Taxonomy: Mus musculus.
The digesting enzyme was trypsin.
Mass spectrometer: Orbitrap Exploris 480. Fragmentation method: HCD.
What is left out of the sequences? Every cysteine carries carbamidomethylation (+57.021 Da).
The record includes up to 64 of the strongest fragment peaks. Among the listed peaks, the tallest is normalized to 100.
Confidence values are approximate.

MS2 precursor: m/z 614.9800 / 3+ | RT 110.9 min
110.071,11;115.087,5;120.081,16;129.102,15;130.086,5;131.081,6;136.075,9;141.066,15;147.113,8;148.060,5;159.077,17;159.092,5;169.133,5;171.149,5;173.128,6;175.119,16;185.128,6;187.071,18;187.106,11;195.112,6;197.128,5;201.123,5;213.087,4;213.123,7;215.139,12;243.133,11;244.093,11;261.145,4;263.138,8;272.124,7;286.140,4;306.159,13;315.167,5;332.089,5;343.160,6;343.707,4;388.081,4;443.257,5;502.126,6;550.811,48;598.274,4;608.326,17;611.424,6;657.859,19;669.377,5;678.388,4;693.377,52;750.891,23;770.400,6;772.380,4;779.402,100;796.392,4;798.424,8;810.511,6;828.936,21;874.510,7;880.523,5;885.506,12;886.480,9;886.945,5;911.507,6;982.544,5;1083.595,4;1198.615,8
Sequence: ADVGDAVDTALEQLNRR
Posterior probability: 0.99
Modifications: none
Elemental formula: C75H127N25O29
Matched intensity: 62%
Cleavages seen: 9 of 16
Annotated peaks:
a2 159.077
y1 175.119
int AL 185.128
b2 187.071
int LE-CO 215.139
int LE 243.133
int GDA 244.093
int DVG 272.124
b3 286.140
a4 315.167
b4 343.160
y5++ 343.707
y9++ 550.811
y10++ 608.326
y11++ 657.859
y5-NH3 669.377
y12++ 693.377
y13++ 750.891
y14-H2O++ 770.400
y14++ 779.402
y6-NH3 798.424
y15++ 828.936
y7-NH3 911.507
y8-NH3 982.544
y9-NH3 1083.595
y10-NH3 1198.615